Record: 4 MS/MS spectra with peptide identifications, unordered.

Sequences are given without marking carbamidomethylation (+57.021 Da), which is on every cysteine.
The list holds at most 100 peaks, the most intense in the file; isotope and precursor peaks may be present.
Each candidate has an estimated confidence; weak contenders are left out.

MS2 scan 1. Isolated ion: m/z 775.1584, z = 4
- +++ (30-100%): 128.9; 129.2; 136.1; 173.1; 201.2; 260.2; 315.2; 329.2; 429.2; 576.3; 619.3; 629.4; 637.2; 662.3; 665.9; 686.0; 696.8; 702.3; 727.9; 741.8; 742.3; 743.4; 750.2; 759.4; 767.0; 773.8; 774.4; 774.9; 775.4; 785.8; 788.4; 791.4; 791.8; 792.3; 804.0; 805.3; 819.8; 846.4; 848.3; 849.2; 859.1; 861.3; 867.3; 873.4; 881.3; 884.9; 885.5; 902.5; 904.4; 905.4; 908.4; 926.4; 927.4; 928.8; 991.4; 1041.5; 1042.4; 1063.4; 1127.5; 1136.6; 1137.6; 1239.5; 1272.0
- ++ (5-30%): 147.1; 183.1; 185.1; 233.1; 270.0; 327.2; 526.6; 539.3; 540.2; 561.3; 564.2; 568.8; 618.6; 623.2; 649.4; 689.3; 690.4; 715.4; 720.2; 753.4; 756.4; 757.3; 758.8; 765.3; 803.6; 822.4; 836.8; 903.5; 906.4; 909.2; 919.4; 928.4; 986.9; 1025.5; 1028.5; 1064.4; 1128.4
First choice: KVTVQPGDTVTFKN(+0.98)GM(+15.99)LQPHNVIFNPAK (0.85)
Mods: deamidation on N14 and oxidation on M16
Elemental formula: C139H221N37O41S
Fragment annotation:
* 147.1 = y1
* 315.2 = y3
* 327.2 = b6++
* 329.2 = b3
* 429.2 = y4
* 539.3 = b5-NH3
* 576.3 = y5
* 689.3 = y6
* 759.4 = b14++
* 788.4 = y7
* 791.4 = y14++
* 861.3 = b16++
* 902.5 = y8
* 903.5 = y8 iso1
* 926.4 = b9
* 986.9 = y17++
* 1025.5 = b10
* 1136.6 = y10
* 1137.6 = y10 iso1
* 1272.0 = y23++

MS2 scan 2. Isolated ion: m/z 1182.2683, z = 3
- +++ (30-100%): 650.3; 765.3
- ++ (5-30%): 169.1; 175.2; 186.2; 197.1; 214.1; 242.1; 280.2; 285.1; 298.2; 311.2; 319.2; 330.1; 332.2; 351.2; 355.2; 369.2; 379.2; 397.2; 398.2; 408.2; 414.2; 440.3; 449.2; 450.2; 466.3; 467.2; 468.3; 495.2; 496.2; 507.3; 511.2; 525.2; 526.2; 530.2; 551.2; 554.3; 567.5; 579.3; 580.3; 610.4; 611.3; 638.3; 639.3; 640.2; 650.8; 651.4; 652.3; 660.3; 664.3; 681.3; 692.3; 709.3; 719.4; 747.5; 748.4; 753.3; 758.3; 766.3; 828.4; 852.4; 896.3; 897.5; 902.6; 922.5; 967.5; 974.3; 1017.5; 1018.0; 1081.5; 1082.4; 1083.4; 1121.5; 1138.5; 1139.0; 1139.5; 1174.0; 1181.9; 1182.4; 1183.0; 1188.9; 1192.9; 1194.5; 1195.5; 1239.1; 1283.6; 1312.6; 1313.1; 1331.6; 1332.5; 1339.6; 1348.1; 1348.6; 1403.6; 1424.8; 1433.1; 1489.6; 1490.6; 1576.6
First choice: NVPVTVAGIAFLSGGQSIEQSSAHLNAMN(+0.98)ALFGSR (0.85)
Mods: deamidation on N29
Elemental formula: C154H246N44O50S
Fragment annotation:
* 175.2 = y1
* 186.2 = a2
* 197.1 = b2-NH3
* 214.1 = b2
* 311.2 = b3
* 319.2 = y3
* 466.3 = y4
* 511.2 = b5
* 579.3 = y5
* 610.4 = b6
* 650.3 = y6
* 681.3 = b7
* 748.4 = y7-NH3
* 765.3 = y7
* 766.3 = y7 iso1
* 896.3 = y8
* 897.5 = y8 iso1
* 922.5 = b10
* 967.5 = y9
* 1017.5 = y19++
* 1081.5 = y10
* 1082.4 = y10 iso1
* 1194.5 = y11
* 1195.5 = y11 iso1
* 1239.1 = y24++
* 1312.6 = y25++
* 1331.6 = y12
* 1332.5 = y12 iso1
* 1433.1 = y28++
* 1489.6 = y14
* 1490.6 = y14 iso1
* 1576.6 = y15

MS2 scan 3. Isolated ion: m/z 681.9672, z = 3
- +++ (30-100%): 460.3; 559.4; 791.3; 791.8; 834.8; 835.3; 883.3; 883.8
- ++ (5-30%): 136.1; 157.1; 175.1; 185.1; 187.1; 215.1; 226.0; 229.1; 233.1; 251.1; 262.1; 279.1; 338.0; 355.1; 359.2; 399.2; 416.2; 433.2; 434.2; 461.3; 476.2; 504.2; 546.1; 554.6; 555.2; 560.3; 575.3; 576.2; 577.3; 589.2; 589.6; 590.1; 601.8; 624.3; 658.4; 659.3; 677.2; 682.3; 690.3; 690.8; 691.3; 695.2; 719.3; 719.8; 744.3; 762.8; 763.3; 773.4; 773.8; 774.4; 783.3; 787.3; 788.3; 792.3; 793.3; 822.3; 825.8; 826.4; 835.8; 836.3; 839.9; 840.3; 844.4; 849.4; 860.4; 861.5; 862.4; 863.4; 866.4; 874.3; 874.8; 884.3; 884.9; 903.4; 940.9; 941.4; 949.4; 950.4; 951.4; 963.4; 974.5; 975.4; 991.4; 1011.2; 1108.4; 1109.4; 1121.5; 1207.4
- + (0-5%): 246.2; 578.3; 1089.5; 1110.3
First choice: YDPSGSGGPDDNSDVVTIAR plus a sodium ion in place of a proton (+21.982 Da), site not determined (0.90)
Fragment annotation:
* 136.1 = Imm-Y
* 157.1 = y1-H2O
* 175.1 = y1
* 229.1 = y2-NH3
* 246.2 = y2
* 251.1 = a2
* 279.1 = b2
* 359.2 = y3
* 460.3 = y4
* 461.3 = y4 iso1
* 559.4 = y5
* 560.3 = y5 iso1
* 589.2 = b6-H2O
* 658.4 = y6
* 659.3 = y6 iso1
* 690.8 = y13++
* 719.3 = y14++
* 762.8 = y15++
* 773.4 = y7
* 791.3 = y16++
* 835.3 = y17++
* 860.4 = y8
* 883.8 = y18++
* 940.9 = y19++
* 974.5 = y9
* 975.4 = y9 iso1
* 1089.5 = y10

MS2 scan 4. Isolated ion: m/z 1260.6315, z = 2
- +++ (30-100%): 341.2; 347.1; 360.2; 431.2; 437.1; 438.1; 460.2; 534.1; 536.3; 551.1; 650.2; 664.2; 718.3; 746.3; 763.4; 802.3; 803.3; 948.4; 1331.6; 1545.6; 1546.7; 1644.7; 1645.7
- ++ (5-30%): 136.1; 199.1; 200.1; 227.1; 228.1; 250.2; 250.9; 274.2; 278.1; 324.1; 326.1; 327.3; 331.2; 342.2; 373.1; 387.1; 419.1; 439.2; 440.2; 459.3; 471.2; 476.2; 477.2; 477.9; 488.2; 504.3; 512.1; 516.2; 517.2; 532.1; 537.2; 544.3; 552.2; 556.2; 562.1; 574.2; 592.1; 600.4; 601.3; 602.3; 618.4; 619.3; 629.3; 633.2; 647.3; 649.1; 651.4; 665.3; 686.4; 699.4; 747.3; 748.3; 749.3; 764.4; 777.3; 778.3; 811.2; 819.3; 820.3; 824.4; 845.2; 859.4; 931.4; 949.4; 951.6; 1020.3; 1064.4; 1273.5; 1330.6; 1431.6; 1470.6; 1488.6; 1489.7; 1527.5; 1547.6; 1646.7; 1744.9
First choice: LINYCLVVGGTGPLDEW(+31.99)GIAGQR (0.90)
Mods: dioxidation on W17
Elemental formula: C111H174N30O35S
Fragment annotation:
* 136.1 = Imm-Y
* 199.1 = a2
* 227.1 = b2
* 324.1 = b3-NH3
* 341.2 = b3
* 360.2 = y3
* 431.2 = y4
* 476.2 = a4
* 504.3 = b4
* 544.3 = y5
* 601.3 = y6
* 647.3 = b5-NH3
* 664.2 = b5
* 665.3 = b5 iso1
* 749.3 = a6
* 777.3 = b6
* 802.3 = y7-NH3
* 819.3 = y7
* 859.4 = b7-NH3
* 931.4 = y8-NH3
* 948.4 = y8
* 949.4 = y8 iso1
* 1273.5 = y11
* 1330.6 = y12
* 1431.6 = y13
* 1470.6 = y14-H2O
* 1488.6 = y14
* 1489.7 = y14 iso1
* 1545.6 = y15
* 1644.7 = y16
* 1645.7 = y16 iso1

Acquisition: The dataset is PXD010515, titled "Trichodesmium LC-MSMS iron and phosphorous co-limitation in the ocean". The sample was taken from Trichodesmium erythraeum IMS101. Sample details: strain: IMS101. Proteins were digested with trypsin. Instrument used: Orbitrap Fusion. MS2 resolution: low (0.5 m/z tolerance).